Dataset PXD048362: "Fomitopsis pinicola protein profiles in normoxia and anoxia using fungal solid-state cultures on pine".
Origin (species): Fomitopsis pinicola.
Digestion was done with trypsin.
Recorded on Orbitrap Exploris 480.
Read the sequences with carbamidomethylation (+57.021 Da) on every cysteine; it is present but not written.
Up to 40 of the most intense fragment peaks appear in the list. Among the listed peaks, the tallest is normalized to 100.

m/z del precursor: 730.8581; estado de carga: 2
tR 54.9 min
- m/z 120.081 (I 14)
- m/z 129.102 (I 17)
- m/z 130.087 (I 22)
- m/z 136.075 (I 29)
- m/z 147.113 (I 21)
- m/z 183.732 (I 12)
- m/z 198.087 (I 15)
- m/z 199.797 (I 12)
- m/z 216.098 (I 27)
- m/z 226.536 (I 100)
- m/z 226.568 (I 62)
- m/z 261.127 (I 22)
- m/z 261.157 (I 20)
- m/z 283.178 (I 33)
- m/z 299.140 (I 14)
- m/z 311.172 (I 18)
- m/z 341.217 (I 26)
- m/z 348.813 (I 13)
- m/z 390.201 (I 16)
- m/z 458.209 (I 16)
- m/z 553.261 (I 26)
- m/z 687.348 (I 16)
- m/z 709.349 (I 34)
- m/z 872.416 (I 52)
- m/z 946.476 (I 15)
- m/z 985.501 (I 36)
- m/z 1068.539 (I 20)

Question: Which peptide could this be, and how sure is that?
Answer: GGTIM(+15.99)IYGVYENK
How sure: 0.99

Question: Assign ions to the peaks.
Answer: 147.113 is y1; 261.157 is y2; 390.201 is y3; 553.261 is y4; 709.349 is y6; 872.416 is y7; 985.501 is y8; 216.098 is b3; 129.102 is y1-H2O; 130.087 is y1-NH3; 1068.539 is y9-CH4SO; 198.087 is b3-H2O; 311.172 is b4-H2O; 458.209 is b5-H2O; 261.127 is int(IM(+15.99)); 136.075 is immonium Y

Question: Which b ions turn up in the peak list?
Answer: b3.